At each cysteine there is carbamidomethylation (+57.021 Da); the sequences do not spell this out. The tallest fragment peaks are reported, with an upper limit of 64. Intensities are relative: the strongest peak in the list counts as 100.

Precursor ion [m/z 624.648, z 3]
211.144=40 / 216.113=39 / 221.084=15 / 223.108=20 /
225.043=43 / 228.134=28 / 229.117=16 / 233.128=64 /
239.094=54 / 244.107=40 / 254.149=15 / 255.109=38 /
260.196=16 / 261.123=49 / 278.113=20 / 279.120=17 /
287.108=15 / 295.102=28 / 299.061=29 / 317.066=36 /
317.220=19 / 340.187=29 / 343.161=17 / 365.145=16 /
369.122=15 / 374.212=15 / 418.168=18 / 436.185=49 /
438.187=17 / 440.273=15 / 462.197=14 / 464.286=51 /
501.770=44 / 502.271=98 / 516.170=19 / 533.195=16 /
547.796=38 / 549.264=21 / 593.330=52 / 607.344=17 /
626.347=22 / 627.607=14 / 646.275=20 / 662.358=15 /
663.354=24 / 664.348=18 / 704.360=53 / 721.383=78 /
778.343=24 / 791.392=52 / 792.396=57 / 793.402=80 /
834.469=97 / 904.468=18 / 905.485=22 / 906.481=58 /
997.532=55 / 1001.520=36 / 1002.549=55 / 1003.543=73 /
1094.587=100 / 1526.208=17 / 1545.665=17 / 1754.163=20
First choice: NASYNLDPYIQEFGIK (near certain, 99%)
Mods: none | Elemental formula: C86H126N20O27 | Monoisotopic mass: 1870.9101 Da | Intensity explained: 37% | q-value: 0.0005 | From protein: Protein argonaute-1 (AGO1, Q9UL18) | Measured neutral mass: 1870.922 Da
Assignments: 255.109: b3-H2O; 260.196: y2; 317.220: y3; 343.161: internal NLD; 365.145: internal SYN; 418.168: b4-H2O; 436.185: b4; 462.197: internal QEFG; 464.286: y4; 533.195: b5-NH3; 547.796: y9++; 593.330: y5; 646.275: b6-NH3; 704.360: y6-NH3; 721.383: y6; 778.343: b7; 791.392: y13-H2O++; 834.469: y7; 997.532: y8; 1094.587: y9

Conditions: Sampled organism(s): Homo sapiens. Sample details: strain: HEK293T; material: cells; genotype: wild type. The digesting enzyme was trypsin. Run on Q Exactive, fragmented with HCD.